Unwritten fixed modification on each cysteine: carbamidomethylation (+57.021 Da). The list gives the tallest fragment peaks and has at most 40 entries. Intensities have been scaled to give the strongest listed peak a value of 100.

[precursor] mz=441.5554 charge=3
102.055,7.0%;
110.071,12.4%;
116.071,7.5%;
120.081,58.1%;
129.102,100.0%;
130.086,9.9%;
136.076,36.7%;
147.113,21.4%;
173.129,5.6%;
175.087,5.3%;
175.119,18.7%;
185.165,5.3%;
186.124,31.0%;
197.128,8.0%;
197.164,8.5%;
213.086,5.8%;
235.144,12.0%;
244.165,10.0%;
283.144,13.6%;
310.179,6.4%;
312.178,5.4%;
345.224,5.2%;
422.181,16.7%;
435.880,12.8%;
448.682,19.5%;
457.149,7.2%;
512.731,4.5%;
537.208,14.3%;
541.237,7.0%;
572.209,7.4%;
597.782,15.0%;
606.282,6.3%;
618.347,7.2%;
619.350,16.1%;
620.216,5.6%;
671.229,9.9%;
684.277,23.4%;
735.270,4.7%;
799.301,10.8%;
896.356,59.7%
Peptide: KLGKPDFDCSR 99%
Modified residues: only the fixed ones; Calculated monoisotopic mass: 1321.6449 Da; Explained intensity: 46%; Bonds covered: 9 of 10; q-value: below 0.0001; Protein: FAD-linked sulfhydryl oxidase ALR (Gfer, P56213); Measured neutral mass: 1321.644 Da; Order taken from the database: C9-S10
Peaks accounted for: imm. F (120.081), y1 (175.119), internal-GK (186.124), internal-PD (213.086), y3 (422.181), prec-NH3+++ (435.880), y7++ (448.682), y8++ (512.731), y4 (537.208), y9++ (541.237), y10++ (597.782), y5 (684.277), y6 (799.301), y7 (896.356)

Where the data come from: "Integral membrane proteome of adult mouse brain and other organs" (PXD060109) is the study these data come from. Species: Mus musculus. Sample conditions: genotype: wild type; material: kidney; extract: integral membrane fraction (carbonate-extracted); time: adult. Peptides were generated by digestion with trypsin.